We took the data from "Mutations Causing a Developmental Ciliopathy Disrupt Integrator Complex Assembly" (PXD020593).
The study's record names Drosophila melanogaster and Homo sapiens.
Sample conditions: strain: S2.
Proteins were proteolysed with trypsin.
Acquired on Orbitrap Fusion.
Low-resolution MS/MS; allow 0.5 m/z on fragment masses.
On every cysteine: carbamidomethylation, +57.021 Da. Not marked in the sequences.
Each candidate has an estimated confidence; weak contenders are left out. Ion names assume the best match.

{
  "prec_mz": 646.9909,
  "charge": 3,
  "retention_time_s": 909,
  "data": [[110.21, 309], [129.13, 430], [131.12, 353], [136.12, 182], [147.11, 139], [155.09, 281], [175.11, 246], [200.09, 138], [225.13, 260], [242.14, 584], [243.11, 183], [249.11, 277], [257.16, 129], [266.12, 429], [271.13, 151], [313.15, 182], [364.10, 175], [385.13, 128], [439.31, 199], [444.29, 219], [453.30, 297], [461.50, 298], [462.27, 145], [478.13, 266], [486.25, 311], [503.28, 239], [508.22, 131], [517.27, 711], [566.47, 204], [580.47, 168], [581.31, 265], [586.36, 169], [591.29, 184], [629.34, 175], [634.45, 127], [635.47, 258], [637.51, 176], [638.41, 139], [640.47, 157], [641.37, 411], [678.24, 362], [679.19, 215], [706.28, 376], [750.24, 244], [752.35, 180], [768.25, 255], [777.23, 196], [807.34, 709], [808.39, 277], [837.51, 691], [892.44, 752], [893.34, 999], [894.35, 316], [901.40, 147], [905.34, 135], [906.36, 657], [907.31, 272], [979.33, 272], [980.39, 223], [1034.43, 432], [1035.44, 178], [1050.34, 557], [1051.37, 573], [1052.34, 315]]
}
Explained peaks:
mz,ion
175.11,y1
486.25,y4
706.28,y6
807.34,y7
906.36,y8
1034.43,y9
586.36,y10(2+)
752.35,y13(2+)
837.51,y15(2+)
901.40,y16(2+)
266.12,b2
768.25,b7
905.34,b8
453.30,b8(2+)
517.27,b9(2+)
271.13,y2-17
750.24,b7-18
444.29,b8-18(2+)
508.22,b9-18(2+)
136.12,imm(Y)
808.39,y7 13C
907.31,y8 13C
1035.44,y9 13C
Best candidate: HQGLCATHQVTGYPTLR
Match probability: 0.99
Mods: only the fixed ones
Error: -1.1 ppm
Bond coverage: 10 of 16
Species: Drosophila melanogaster